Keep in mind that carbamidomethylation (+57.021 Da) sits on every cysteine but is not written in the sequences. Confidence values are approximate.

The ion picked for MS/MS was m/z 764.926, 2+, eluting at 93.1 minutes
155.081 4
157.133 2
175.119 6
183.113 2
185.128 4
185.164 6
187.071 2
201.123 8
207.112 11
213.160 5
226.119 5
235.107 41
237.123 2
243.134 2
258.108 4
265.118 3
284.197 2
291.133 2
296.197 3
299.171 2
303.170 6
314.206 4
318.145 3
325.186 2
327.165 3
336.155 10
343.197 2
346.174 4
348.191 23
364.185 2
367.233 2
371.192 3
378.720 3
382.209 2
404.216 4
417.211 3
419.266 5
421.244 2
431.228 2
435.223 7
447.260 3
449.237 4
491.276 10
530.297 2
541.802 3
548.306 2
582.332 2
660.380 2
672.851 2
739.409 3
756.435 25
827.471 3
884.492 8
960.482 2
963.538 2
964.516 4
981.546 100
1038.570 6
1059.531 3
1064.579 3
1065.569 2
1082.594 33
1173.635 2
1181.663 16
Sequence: YAIVTPGAPGLNLSR, high
Molecular formula: C69H113N19O20; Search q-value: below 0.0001; Species: Ruegeria pomeroyi; Stretches of unproven order: Y1-A2, P9-S14
Labelled peaks:
int PG	155.081
int AI-CO	157.133
y1	175.119
int VT-H2O	183.113
int AI	185.128
int IV-CO	185.164
int VT	201.123
a2	207.112
int IV	213.160
int PGA	226.119
b2	235.107
int AIV	284.197
int IVT-H2O	296.197
int IVT	314.206
int TPGA	327.165
b3	348.191
y7^2	378.720
int PGLN	382.209
a4	419.266
b4	447.260
y10^2	491.276
b5-H2O	530.297
y11^2	541.802
b5	548.306
y12-H2O^2	582.332
y7-NH3	739.409
y7	756.435
y8	827.471
y9	884.492
y10-H2O	963.538
y10-NH3	964.516
y10	981.546
y11-H2O	1064.579
y11-NH3	1065.569
y11	1082.594
y12	1181.663

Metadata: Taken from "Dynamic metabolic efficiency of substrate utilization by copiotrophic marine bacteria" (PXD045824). Organisms in this study: Alteromonas macleodii and Ruegeria pomeroyi DSS-3. Sample conditions: strain: DSS-3; material: cells; medium: acetate. Protease: trypsin. The measurements were made on Orbitrap Fusion.